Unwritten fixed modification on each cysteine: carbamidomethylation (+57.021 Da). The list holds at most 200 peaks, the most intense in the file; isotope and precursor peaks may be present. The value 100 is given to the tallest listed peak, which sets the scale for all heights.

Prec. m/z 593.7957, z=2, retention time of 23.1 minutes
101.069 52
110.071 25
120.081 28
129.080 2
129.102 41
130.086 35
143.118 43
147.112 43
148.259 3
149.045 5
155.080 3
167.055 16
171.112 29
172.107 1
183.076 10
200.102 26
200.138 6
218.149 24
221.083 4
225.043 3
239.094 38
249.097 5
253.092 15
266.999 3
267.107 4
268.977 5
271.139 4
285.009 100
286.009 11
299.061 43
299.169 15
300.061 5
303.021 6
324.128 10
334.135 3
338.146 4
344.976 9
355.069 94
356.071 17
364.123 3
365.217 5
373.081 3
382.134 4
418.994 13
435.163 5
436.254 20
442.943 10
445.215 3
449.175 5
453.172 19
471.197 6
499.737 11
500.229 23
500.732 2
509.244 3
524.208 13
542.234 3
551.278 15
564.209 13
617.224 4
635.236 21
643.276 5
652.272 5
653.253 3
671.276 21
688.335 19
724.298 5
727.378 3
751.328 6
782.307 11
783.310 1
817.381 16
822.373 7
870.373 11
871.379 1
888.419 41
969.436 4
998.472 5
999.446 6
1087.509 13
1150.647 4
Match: VAQAEHDAFAK
Confidence: very strong
Elemental formula: C52H79N15O17
Calculated monoisotopic mass: 1185.5778 Da
Error: -0.8 ppm
Explained intensity: 49%
Bond coverage: 10 of 10
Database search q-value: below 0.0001
What each peak is: 101.069 (Imm-Q) | 110.071 (Imm-H) | 120.081 (Imm-F) | 129.102 (y_1-18) | 130.086 (y_1-17) | 143.118 (a_2) | 147.112 (y_1) | 171.112 (b_2) | 200.138 (y_2-18) | 218.149 (y_2) | 271.139 (internal AQA) | 299.169 (b_3) | 324.128 (internal HDA) | 338.146 (internal AEH) | 364.123 (internal EHD-18) | 365.217 (y_3) | 382.134 (internal EHD) | 436.254 (y_4) | 453.172 (internal AEHD) | 471.197 (internal HDAF) | 499.737 (y_9-18(2+)) | 500.229 (y_9-17(2+)) | 500.732 (y_9-17(2+) M+1) | 551.278 (y_5) | 688.335 (y_6) | 751.328 (b_7) | 817.381 (y_7) | 822.373 (b_8) | 888.419 (y_8) | 969.436 (b_9) | 998.472 (y_9-18) | 999.446 (y_9-17) | 1087.509 (y_10)

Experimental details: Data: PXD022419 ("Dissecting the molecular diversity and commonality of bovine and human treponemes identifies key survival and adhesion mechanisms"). Experimental condition: material: cell pellet. Protein cleavage by trypsin. Instrument | Q Exactive.